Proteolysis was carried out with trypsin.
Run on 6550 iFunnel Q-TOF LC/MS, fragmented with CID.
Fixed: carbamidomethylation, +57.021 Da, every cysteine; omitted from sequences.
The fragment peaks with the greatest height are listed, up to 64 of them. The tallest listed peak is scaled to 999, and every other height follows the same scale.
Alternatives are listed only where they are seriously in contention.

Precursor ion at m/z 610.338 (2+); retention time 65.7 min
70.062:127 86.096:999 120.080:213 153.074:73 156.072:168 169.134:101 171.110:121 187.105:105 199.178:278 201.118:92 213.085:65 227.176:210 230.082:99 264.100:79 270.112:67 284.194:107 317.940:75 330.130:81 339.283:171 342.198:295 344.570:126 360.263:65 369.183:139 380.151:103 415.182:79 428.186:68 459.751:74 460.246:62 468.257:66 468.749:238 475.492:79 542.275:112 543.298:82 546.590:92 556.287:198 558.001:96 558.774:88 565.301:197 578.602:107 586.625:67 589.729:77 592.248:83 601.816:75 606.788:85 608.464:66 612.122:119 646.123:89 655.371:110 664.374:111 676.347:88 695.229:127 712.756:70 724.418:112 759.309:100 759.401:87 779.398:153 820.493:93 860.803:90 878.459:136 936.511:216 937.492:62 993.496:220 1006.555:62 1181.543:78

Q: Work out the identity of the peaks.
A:
mz,ion
70.06,imm. P
86.10,imm. L/I
156.07,y1
199.18,a2
227.18,b2
270.11,y3
342.20,b3
369.18,y4
468.26,y5
556.29,b5
565.30,y6
601.82,parent-NH3++
655.37,b6
664.37,y7
779.40,y8
878.46,y9
993.50,y10

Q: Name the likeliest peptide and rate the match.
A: LIDVDVPVVGGH
Assignment confidence: 99%

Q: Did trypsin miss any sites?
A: Count: 0.

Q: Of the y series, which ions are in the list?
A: y1, y3, y4, y5, y6, y7, y8, y9 and y10.